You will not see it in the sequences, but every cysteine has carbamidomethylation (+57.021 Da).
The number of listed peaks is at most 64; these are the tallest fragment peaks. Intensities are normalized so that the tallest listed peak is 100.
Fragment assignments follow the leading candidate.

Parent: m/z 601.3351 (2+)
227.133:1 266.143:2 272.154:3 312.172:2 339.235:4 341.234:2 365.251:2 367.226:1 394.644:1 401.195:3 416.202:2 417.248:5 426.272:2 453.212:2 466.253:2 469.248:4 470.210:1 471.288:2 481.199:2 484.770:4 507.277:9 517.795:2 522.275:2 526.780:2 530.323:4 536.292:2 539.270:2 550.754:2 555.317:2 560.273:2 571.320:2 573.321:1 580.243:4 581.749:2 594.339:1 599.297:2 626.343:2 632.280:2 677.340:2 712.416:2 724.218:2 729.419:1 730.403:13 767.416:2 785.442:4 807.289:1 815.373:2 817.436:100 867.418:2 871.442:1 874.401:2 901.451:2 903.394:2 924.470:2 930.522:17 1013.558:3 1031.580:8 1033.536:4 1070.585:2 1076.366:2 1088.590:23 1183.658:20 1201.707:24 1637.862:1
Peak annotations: 417.248 (y(4)), 530.323 (y(5) +I), 730.403 (y(7) +EA), 817.436 (y(8) +S), 930.522 (y(9) +I), 1031.580 (y(10) +T), 1088.590 (y(11) +G), 785.442 (b(8)), 1013.558 (y(10)-H2O), 507.277 (y(10)-H2O++), 1070.585 (y(11)-H2O), 536.292 (y(11)-NH3++), 767.416 (b(8)-H2O)
Leading candidate: IGTISEAIQAAK
ID confidence: 99%
Modified residues: none
Error: -13.1 ppm
Explained intensity: 57%
Bond coverage: 7 of 11
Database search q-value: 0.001
From protein: Enolase (PDIGIT_LOCUS14994, A0A9W4XRQ3)
Specificity: one end was not made by the enzyme

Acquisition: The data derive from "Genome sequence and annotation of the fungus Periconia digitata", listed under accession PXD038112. The sample was prepared from Periconia digitata. Experimental condition: strain: Y3 (CNCM I-4278); material: mycelium. Protease: trypsin. Acquisition instrument: timsTOF Pro.